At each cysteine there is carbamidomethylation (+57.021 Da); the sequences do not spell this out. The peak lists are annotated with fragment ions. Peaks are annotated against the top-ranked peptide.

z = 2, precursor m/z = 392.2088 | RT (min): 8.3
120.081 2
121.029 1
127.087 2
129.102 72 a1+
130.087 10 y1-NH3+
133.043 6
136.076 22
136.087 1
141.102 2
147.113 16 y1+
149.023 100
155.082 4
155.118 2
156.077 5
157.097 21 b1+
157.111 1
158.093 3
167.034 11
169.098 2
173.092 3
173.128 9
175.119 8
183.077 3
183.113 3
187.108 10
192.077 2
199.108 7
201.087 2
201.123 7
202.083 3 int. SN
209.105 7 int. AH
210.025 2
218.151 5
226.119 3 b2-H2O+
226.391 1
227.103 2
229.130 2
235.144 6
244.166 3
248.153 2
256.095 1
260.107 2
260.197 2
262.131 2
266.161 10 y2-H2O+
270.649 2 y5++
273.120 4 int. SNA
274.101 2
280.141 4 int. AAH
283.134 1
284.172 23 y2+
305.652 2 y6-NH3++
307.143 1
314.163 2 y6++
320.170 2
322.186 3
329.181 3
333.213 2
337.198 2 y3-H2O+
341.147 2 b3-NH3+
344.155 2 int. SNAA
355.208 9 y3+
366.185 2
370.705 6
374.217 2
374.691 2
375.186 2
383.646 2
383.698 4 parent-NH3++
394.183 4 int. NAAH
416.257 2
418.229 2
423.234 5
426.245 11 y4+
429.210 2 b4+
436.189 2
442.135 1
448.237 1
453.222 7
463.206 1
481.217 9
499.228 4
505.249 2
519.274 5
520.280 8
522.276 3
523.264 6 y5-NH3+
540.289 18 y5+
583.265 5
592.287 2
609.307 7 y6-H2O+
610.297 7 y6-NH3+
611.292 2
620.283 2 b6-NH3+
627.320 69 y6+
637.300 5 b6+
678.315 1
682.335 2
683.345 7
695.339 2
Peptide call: (+43.01)-LSNAAHK
Confidence: 85%
Competing matches: none found
Monoisotopic mass: 782.4035 Da | Intensity explained: 49% | Backbone bonds with an ion: 6 of 6 | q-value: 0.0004 | Source protein: Thyroxine-binding globulin (SERPINA7, P05543) | Neutral mass: 782.403 Da | Order not shown by the fragments: none

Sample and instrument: The sample was obtained from Homo sapiens. Sample details: material: serum; clinical group: HLA-conferred type 1 diabetes risk; time: time of delivery. Proteins were digested with trypsin. Spectra were acquired by HCD fragmentation; the instrument was Q Exactive HF.